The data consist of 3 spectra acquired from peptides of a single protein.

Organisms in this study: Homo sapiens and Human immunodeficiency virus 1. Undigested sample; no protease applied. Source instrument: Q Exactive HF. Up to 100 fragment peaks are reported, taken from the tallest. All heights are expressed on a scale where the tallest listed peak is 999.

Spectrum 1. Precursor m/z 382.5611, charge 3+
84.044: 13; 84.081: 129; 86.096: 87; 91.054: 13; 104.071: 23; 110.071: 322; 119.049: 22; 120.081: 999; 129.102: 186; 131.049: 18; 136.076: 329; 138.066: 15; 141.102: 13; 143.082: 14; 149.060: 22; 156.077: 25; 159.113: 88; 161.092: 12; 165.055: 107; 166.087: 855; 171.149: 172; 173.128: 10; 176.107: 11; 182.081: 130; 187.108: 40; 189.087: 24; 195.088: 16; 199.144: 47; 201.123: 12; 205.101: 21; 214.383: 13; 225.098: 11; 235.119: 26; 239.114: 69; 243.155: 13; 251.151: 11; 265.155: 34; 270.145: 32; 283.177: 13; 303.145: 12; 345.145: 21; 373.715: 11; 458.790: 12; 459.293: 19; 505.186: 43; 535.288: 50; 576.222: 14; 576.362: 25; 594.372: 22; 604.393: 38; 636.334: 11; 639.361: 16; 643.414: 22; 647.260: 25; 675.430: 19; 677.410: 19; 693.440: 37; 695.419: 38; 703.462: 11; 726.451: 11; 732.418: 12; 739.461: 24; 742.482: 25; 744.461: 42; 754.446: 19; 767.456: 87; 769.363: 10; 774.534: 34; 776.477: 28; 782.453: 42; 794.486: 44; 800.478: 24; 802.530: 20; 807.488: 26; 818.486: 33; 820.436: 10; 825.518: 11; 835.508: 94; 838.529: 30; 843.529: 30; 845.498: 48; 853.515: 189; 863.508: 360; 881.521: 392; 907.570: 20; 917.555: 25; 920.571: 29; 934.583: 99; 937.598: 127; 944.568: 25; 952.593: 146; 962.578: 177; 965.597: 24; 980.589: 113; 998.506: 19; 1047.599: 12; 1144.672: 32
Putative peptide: HTKKVTSVVF
How sure: 99%
Explained peaks: 84.081 K-NH3 immonium, 110.071 H immonium, 120.081 F immonium, 159.113 int SV-CO, 161.092 int TS-CO, 166.087 y(1)+, 171.149 int VV-CO, 173.128 int VT-CO, 187.108 int SV, 189.087 int TS, 199.144 int VV, 201.123 int VT, 239.114 b(2)+, 265.155 y(2)+, 576.362 b(5)-H2O+, 594.372 b(5)+, 677.410 b(6)-H2O+, 695.419 b(6)+, 782.453 b(7)+, 863.508 b(8)-H2O+, 881.521 b(8)+, 907.570 y(8)+, 952.593 a(9)+, 962.578 b(9)-H2O+, 980.589 b(9)+

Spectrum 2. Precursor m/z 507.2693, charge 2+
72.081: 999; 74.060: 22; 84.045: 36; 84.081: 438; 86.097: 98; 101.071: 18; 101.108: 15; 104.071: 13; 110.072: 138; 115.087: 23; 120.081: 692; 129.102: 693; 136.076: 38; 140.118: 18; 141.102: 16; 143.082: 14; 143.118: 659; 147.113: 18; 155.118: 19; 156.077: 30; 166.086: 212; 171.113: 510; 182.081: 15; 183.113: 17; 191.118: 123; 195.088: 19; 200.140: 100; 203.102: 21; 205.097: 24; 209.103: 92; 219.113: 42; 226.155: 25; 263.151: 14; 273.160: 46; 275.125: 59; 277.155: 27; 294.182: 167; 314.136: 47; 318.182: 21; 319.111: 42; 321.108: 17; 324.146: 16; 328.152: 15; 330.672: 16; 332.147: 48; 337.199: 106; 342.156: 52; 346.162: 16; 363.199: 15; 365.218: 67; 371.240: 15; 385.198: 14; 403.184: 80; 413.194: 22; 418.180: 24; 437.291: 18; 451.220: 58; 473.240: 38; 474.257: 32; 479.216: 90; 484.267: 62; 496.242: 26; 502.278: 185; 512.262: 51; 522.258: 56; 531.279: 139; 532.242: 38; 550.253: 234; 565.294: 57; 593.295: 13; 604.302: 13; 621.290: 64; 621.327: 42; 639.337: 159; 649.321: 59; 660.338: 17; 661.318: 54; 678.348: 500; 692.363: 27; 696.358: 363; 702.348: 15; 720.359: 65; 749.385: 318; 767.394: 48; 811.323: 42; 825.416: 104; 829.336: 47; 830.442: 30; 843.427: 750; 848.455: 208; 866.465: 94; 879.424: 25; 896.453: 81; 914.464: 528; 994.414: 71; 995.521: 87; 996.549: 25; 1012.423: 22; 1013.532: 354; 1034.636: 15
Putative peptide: VAFGHHAKF
How sure: 99%
Explained peaks: 72.081 V immonium, 84.081 K-NH3 immonium, 101.108 K immonium, 110.072 H immonium, 120.081 F immonium, 143.118 a(2)+, 166.086 y(1)+, 171.113 b(2)+, 191.118 int AF-CO, 195.088 int GH, 200.140 int AK, 205.097 int FG, 209.103 int HA, 219.113 int AF, 275.125 int HH, 277.155 y(2)-NH3+, 294.182 y(2)+, 318.182 b(3)+, 332.147 int GHH, 337.199 int HAK, 342.156 int FGH, 346.162 int HHA, 365.218 y(3)+, 403.184 int GHHA, 413.194 int AFGH, 474.257 int HHAK, 479.216 int FGHH, 484.267 y(4)-H2O+, 502.278 y(4)+, 512.262 b(5)+, 621.327 a(6)+, 639.337 y(5)+, 649.321 b(6)+, 692.363 a(7)+, 696.358 y(6)+, 702.348 b(7)-H2O+, 720.359 b(7)+, 830.442 b(8)-H2O+, 843.427 y(7)+, 848.455 b(8)+, 914.464 y(8)+, 1013.532 p+

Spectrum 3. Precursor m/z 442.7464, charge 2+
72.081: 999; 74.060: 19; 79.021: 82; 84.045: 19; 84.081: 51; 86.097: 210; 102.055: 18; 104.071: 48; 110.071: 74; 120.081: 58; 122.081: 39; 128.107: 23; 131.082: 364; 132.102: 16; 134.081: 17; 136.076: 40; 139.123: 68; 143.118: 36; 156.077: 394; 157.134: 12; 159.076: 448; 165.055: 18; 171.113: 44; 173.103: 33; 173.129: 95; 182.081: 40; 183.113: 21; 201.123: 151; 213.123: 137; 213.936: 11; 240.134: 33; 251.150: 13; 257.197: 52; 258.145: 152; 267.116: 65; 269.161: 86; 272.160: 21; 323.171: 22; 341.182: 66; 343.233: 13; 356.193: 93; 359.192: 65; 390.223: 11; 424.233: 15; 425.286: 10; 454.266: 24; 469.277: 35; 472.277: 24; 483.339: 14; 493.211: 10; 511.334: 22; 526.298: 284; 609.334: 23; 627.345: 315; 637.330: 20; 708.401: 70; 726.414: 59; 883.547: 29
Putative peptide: SAVTGLSLH
How sure: 99%
Explained peaks: 72.081 V immonium, 74.060 T immonium, 86.097 L/I immonium, 110.071 H immonium, 131.082 a(2)+, 143.118 int AV-CO, 156.077 y(1)+, 159.076 b(2)+, 171.113 int AV, 173.129 int VT-CO, 183.113 int VT-H2O, 201.123 int VT, 240.134 b(3)-H2O+, 251.150 y(2)-H2O+, 258.145 b(3)+, 269.161 y(2)+, 272.160 int AVT, 341.182 b(4)-H2O+, 356.193 y(3)+, 359.192 b(4)+, 390.223 y(8)-H2O++, 469.277 y(4)+, 526.298 y(5)+, 609.334 y(6)-H2O+, 627.345 y(6)+, 708.401 y(7)-H2O+, 726.414 y(7)+

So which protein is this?
Pre-mRNA-processing factor 19 (PRPF19, Q9UMS4, Homo sapiens).

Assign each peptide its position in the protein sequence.
HTKKVTSVVF (263-272), SAVTGLSLH (307-315), VAFGHHAKF (481-489).

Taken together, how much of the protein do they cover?
28/504 residues (6%).